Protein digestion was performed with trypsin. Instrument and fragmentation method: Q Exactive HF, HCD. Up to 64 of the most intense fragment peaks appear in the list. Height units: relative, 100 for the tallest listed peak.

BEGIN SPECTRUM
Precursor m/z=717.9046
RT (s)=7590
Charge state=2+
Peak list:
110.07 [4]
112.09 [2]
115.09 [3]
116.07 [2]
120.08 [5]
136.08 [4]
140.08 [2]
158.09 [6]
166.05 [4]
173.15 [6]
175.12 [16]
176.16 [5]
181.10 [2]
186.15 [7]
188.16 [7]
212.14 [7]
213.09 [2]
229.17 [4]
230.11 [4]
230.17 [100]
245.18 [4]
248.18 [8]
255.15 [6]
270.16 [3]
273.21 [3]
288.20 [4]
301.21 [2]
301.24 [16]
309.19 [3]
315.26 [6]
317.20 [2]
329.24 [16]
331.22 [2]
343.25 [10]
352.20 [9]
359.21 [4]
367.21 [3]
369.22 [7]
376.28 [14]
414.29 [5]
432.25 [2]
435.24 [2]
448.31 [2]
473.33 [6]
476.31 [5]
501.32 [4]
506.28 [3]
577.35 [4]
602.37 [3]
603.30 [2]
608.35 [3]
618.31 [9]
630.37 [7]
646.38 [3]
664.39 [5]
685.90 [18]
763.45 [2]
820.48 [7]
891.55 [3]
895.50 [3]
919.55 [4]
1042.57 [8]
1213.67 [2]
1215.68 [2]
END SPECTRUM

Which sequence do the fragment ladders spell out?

The precursor has m/z 717.9046 and charge 2+, which gives a neutral mass of 1433.795 Da.

Reading the b ions from the N-terminus, with a proton (1.007) as the start:
b1 329.24: +328.23 = V with the terminal +229.16
b2 476.31: +147.07 = F
b3 577.35: +101.04 = T
b4 664.39: +87.04 = S
b5 763.45: +99.06 = V
b6 820.48: +57.03 = G
b7 919.55: +99.07 = V
Difference between MH+ less water and the last b ion: 497.24 = an open gap

Sequence with mass gaps: [TMT6plex]-VFTSVGV[497.24 Da].

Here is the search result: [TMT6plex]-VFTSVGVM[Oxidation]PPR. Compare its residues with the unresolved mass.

M[Oxidation]PPR weighs 497.242, for the gap of 497.24.
Calculated mass 1433.790 Da; observed 1433.795 Da.

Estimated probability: 0.99
Interpreted peaks: y1 at 175.12, y3 at 369.22, b1 at 329.24, b2 at 476.31, b3 at 577.35, b4 at 664.39, b5 at 763.45, b6 at 820.48, b7 at 919.55, y1-NH3 at 158.09, y2-NH3 at 255.15, y3-NH3 at 352.20, y6-CH4SO at 608.35, y9-CH4SO at 895.50, y10-CH4SO at 1042.57, b4-H2O at 646.38, a1 at 301.24, a2 at 448.31, a7 at 891.55, precursor-CH4SO²⁺ at 685.90, R-NH3 immonium at 112.09, F immonium at 120.08, intact tag at 230.17